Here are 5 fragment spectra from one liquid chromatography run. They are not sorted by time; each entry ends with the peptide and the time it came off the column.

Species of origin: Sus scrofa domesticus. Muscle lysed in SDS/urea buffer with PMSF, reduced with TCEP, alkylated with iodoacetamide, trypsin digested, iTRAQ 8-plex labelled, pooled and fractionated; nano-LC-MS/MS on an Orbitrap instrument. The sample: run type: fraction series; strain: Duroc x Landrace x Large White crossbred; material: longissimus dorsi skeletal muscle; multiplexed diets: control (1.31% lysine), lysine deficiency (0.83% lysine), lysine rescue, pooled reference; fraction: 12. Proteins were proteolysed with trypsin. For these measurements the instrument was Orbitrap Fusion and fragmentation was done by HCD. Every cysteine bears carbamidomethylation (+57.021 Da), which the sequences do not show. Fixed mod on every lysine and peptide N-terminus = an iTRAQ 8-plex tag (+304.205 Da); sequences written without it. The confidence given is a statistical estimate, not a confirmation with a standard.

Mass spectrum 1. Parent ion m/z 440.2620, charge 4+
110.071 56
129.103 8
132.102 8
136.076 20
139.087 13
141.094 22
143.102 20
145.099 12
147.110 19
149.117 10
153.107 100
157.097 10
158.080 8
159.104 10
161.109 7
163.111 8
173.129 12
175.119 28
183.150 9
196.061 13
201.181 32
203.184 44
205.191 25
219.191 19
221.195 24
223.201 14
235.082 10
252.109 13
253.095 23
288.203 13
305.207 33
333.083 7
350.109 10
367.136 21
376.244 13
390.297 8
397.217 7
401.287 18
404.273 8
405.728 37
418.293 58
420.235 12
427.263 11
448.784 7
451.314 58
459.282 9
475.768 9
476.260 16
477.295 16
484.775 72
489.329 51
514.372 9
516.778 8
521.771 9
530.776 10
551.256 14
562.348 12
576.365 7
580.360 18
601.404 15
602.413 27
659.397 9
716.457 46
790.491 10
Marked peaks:
  451.314 y(1) +K
  580.360 y(2) +E
  790.491 y(4) +PL
  418.293 b(1) +L
  489.329 b(2) +A
  602.413 b(3) +I
  716.457 b(4) +N
  427.263 b(5)^2 +H
  484.775 b(6)^2 +D
  562.348 y(2)-H2O
  475.768 b(6)-H2O^2
  476.260 b(6)-NH3^2
  390.297 a(1)
  367.136 internal NHD
  110.071 Imm-H
Plausible peptides:
#1 LAINHDPLEK | 0.99
Retention time: 40.8 min

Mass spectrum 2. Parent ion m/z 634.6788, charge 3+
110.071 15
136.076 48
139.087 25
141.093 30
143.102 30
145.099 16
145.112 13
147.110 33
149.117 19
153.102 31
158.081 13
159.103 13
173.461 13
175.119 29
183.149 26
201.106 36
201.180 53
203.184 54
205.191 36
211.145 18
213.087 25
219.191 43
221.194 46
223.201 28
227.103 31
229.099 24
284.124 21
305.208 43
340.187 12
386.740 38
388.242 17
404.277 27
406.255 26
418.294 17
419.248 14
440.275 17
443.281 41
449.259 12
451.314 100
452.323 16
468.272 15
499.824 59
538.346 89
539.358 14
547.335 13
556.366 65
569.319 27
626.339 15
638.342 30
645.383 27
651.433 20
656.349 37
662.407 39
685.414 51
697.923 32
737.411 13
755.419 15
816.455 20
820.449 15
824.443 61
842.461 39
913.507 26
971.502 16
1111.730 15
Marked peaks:
  451.314 y(1) +K
  538.346 y(2) +S
  685.414 y(3) +F
  816.455 y(4) +M
  913.507 y(5) +P
  406.255 b(1) +T
  569.319 b(2) +Y
  656.349 b(3) +S
  755.419 b(4) +V
  842.461 b(5) +S
  638.342 b(3)-H2O
  737.411 b(4)-H2O
  824.443 b(5)-H2O
  971.502 b(6)-H2O
  136.076 Imm-Y
  305.208 cleaved tag
Plausible peptides:
#1 TYSVSFPMFSK | 0.99
Retention time: 60.9 min

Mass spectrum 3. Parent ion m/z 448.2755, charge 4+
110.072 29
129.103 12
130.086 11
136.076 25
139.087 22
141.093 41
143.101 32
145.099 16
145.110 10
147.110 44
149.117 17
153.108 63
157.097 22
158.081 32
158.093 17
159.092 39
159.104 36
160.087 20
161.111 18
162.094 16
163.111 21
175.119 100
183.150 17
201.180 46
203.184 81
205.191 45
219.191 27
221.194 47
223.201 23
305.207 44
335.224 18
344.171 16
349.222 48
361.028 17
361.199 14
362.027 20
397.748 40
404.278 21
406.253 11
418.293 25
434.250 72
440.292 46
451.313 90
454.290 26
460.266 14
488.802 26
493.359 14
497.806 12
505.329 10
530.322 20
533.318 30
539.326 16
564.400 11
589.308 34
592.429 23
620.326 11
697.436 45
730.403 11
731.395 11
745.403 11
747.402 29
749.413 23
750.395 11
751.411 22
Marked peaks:
  451.313 y(1) +K
  564.400 y(2) +I
  697.436 b(3) +RVH
  349.222 b(3)^2
  397.748 b(4)^2 +P
  454.290 b(5)^2 +I
  497.806 b(6)^2 +S
  488.802 b(6)-H2O^2
  539.326 b(7)-H2O^2
  110.072 Imm-H
Plausible peptides:
#1 RVHPISTMIK | 0.99
Retention time: 27.9 min

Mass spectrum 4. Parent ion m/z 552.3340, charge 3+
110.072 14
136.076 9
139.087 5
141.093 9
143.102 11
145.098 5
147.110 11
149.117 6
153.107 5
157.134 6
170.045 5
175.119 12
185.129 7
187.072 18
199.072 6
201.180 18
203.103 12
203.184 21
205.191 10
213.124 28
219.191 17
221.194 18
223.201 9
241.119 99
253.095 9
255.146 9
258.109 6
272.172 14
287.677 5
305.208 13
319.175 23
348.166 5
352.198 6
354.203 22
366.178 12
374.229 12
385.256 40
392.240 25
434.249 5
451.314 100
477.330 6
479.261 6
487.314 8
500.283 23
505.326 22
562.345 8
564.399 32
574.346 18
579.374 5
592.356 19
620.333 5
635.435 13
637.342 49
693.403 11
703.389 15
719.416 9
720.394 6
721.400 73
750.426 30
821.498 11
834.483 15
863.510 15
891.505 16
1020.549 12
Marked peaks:
  451.314 y(1) +K
  564.399 y(2) +L
  635.435 y(3) +A
  821.498 y(5) +GE
  392.240 b(1) +S
  505.326 b(2) +I
  592.356 b(3) +S
  721.400 b(4) +E
  834.483 b(5) +I
  891.505 b(6) +G
  1020.549 b(7) +E
  374.229 y(4)-NH3^2
  487.314 b(2)-H2O
  574.346 b(3)-H2O
  703.389 b(4)-H2O
  477.330 a(2)
  693.403 a(4)
  863.510 a(6)
  258.109 internal GEA
Plausible peptides:
#1 SISEIGEALK | 0.99
Retention time: 53.0 min

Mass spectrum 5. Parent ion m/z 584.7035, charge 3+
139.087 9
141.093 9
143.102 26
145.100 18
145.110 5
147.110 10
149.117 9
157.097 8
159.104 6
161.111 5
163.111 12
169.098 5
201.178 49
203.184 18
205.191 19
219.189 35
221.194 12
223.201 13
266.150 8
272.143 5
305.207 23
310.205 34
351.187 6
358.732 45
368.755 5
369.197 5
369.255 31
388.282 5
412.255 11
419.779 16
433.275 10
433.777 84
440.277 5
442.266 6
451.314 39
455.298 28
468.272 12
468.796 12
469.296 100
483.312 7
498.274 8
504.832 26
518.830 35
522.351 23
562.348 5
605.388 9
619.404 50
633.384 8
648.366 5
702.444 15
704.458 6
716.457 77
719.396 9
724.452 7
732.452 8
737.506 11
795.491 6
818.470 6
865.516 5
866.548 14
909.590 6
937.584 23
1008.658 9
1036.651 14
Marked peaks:
  451.314 y(1) +K
  522.351 y(2) +A
  619.404 y(3) +P
  310.205 y(3)^2
  716.457 y(4) +P
  358.732 y(4)^2
  737.506 b(1) +K
  369.255 b(1)^2
  483.312 b(3)^2 +VE
  1036.651 b(4) +A
  518.830 b(4)^2
  1008.658 a(4)
  266.150 internal APP
Plausible peptides:
#1 KVEAPPAK | 0.90
#2 KEVAPPAK | 0.05
Retention time: 23.8 min